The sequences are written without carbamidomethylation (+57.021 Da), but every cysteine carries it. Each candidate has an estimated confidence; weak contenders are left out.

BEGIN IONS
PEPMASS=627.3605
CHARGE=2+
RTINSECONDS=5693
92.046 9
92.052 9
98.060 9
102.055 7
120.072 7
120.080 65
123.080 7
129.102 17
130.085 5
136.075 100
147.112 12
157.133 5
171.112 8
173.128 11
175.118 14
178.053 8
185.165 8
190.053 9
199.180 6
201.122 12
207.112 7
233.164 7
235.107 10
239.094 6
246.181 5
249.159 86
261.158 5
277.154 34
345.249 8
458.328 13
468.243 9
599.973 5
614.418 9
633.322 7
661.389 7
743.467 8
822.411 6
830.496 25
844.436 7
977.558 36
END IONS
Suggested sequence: YLFSEGVLVVK
Match confidence: high, 99%
Elemental formula: C61H96N12O16 | Mass error: -0.2 ppm | Residues the ladder does not order: Y1-L2, G6-V7
Annotated peaks: 102.055 is imm. E | 120.080 is imm. F | 129.102 is y1-H2O | 130.085 is y1-NH3 | 136.075 is imm. Y | 147.112 is y1 | 207.112 is int(FS-CO) | 233.164 is int(LF-CO) | 235.107 is int(FS) | 246.181 is y2 | 249.159 is a2 | 261.158 is int(LF) | 277.154 is b2 | 345.249 is y3 | 458.328 is y4 | 614.418 is y6 | 743.467 is y7 | 830.496 is y8 | 977.558 is y9

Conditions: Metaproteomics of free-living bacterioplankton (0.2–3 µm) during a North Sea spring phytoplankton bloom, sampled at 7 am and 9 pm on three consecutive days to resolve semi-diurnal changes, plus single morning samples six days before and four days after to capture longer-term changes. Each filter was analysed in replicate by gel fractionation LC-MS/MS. Sample conditions: organism: bacterioplankton community (unclassified bacteria); material: seawater, 0.2-3 µm filter fraction (free-living bacteria); setting: coastal North Sea, 1 m depth, spring phytoplankton bloom; time: sampling day 7; time of day: 9 pm (late); fraction: gel slice 19. Proteins were digested with trypsin. MS instrument: Q Exactive | fragmentation: HCD.